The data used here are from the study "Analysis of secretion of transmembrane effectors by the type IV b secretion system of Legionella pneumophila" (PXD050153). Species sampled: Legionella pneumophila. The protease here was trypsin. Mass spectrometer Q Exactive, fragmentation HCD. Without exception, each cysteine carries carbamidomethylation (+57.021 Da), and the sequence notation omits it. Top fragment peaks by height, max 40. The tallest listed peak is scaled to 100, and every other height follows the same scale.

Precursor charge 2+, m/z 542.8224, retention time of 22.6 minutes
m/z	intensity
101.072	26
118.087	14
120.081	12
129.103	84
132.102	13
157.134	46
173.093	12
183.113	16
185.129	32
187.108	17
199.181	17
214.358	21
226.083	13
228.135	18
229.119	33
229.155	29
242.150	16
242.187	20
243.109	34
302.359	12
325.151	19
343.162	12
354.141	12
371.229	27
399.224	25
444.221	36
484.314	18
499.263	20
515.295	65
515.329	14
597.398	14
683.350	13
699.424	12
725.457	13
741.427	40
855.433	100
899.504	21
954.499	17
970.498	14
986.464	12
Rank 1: IKELLQNQV (high)
Calculated mass: 1083.6288 Da
Share of listed intensity explained: 20%
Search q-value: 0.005
Observed mass: 1083.630 Da
Residues the ladder does not order: I1-K2, N7-Q8
Peak labels: imm. Q (101.072) | y1 (118.087) | y2-H2O (228.135) | y2-NH3 (229.119) | b2 (242.187) | y3-NH3 (343.162) | b3 (371.229) | b4 (484.314) | b5 (597.398) | b6 (725.457)